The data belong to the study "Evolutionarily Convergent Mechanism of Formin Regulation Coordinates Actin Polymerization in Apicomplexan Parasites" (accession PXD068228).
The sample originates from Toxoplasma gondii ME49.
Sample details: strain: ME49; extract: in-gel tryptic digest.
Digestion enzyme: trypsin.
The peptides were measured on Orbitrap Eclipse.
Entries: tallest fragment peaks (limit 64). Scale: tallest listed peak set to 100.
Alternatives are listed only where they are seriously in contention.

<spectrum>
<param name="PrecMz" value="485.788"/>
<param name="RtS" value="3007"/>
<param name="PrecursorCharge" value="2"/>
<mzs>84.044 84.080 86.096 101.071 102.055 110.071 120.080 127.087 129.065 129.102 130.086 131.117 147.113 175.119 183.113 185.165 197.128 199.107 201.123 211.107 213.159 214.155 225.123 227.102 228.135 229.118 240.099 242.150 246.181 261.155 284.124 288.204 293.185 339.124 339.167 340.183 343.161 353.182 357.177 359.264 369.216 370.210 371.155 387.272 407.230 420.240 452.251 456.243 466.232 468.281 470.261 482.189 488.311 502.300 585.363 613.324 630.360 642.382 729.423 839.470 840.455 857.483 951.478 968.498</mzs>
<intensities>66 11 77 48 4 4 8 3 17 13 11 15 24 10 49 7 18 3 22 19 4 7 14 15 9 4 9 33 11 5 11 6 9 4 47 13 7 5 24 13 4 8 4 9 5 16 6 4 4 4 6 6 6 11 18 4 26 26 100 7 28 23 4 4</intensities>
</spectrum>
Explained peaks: y(1) at 175.119, y(2) at 288.204, y(3) at 387.272, y(4) at 502.300, y(5) at 630.360, y(6) at 729.423, y(7) at 857.483, b(2) at 242.150, y(5)-NH3 at 613.324, y(7)-H2O at 839.470, y(7)-NH3 at 840.455, y(7)-H2O²⁺ at 420.240, b(2)-NH3 at 225.123, b(4)-NH3 at 452.251, a(2) at 214.155, internal VQD at 343.161, internal QDVI at 456.243, Q-NH3 immonium at 84.044, L/I immonium at 86.096, Q immonium at 101.071
Match: IQVQDVIR
Posterior probability: 0.99
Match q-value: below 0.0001
Taxon: Toxoplasma gondii
Observed mass: 969.561 Da
Order not fixed by the main ion series: none